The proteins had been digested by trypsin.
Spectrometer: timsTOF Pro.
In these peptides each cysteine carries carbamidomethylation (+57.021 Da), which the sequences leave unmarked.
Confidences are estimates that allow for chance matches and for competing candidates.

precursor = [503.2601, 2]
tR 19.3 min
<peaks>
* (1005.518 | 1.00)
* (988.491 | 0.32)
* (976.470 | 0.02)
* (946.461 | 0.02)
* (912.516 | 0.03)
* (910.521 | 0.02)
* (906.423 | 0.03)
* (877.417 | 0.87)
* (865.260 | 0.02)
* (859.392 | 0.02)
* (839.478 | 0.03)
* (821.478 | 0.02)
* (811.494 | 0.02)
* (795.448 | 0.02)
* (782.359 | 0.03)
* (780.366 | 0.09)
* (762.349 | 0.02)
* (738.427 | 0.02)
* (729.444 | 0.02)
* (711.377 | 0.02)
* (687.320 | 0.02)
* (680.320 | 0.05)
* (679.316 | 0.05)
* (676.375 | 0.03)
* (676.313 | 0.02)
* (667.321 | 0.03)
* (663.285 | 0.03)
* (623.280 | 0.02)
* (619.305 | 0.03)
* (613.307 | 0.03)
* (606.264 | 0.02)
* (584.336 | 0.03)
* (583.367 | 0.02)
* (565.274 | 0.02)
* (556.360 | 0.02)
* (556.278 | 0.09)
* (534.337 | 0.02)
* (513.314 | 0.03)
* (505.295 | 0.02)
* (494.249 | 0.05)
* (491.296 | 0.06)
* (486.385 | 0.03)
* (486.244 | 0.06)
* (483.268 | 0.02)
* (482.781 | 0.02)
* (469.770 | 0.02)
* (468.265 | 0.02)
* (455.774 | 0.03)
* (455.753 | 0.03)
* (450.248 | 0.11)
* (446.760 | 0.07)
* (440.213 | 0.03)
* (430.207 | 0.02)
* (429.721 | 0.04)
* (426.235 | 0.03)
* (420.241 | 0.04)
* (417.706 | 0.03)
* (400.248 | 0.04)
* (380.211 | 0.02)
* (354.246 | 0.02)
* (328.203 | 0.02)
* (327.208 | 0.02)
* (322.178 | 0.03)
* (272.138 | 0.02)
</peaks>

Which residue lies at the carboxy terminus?
Arginine (R)

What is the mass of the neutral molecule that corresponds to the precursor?
It comes to 1004.506 Da, via (m/z − 1.00728) × 2.

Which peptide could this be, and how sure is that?
KPTNDAGFR
Match probability: 98%

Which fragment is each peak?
{"precursor": 1005.52, "y8": 877.42, "y4": 450.25, "y7": 780.37, "b5": 556.28, "precursor-H2O++": 494.25, "y6": 679.32, "b3": 327.21, "y5": 565.27, "y8-H2O++": 430.21, "y7-H2O": 762.35}

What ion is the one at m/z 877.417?
The signal at m/z 877.417 corresponds to y8, namely the last 8 residues (PTNDAGFR), charge 1+.

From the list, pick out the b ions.
b3 and b5.

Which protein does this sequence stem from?
Long-chain fatty acid transport protein (SAMN05444388_102519, A0A1M5JH20), residues 387 to 395.